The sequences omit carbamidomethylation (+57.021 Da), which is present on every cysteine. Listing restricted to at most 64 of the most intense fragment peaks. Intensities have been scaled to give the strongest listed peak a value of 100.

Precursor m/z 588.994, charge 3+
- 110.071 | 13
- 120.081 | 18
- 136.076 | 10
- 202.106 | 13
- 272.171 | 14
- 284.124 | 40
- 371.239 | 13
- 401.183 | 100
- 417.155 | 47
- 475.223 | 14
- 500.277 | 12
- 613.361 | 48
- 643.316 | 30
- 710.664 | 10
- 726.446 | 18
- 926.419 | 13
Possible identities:
* HTLAGYPADLLIEVPR (confidence 90%)
Cleavages seen: 7 of 15
Order taken from the database: H1-Y6, P7-D9, P15-R16
What each peak is:
110.071: imm H
136.076: imm Y
272.171: y2
284.124: internal-PAD
371.239: y3
500.277: y4
613.361: y5
643.316: b6
726.446: y6
926.419: b9

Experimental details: Conditions of this sample: organism: Mycobacterium smegmatis; material: cell lysate immunoprecipitate; treatment: anti-FLAG pull-down; time: 12 h growth. Proteins were subjected to digestion with trypsin. Setup: orbitrap, HCD.